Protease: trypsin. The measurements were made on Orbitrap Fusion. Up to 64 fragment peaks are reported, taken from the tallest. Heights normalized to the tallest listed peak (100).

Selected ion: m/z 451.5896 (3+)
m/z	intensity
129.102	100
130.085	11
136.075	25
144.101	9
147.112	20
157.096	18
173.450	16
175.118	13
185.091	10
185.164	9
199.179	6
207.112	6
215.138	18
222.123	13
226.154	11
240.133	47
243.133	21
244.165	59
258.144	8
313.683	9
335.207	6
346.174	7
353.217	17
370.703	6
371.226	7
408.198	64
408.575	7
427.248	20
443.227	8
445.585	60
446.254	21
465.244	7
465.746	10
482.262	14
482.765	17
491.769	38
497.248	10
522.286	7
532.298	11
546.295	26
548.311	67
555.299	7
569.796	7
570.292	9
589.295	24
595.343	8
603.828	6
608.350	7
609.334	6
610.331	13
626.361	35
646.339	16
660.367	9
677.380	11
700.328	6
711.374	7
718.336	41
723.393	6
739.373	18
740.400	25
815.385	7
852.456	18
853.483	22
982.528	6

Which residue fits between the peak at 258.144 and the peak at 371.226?
Observed 113.082, residue mass 113.084, matched to leucine or isoleucine (L/I).

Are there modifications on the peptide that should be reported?
No, none to report.

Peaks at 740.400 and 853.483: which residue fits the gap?
Gap of 113.083 observed, consistent with residue mass 113.084 for leucine or isoleucine (L/I).

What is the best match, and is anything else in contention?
{"EKIEINPREPK": "near certain"}

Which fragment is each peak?
129.102: y1-H2O; 130.085: y1-NH3; 147.112: y1; 215.138: int IE-CO; 226.154: y2-H2O; 240.133: b2-H2O; 243.133: int IE; 244.165: y2; 258.144: b2; 313.683: y5^2+; 353.217: b3-H2O; 370.703: y6^2+; 371.226: b3; 408.575: y10^3+; 427.248: y7^2+; 445.585: precursor-H2O^3+; 482.262: b4-H2O; 482.765: y8-H2O^2+; 491.769: y8^2+; 497.248: int NPRE; 546.295: b9-H2O^2+; 548.311: y9^2+; 555.299: b9^2+; 595.343: b5-H2O; 603.828: b10^2+; 608.350: y5-H2O; 609.334: y5-NH3; 626.361: y5; 740.400: y6; 853.483: y7; 982.528: y8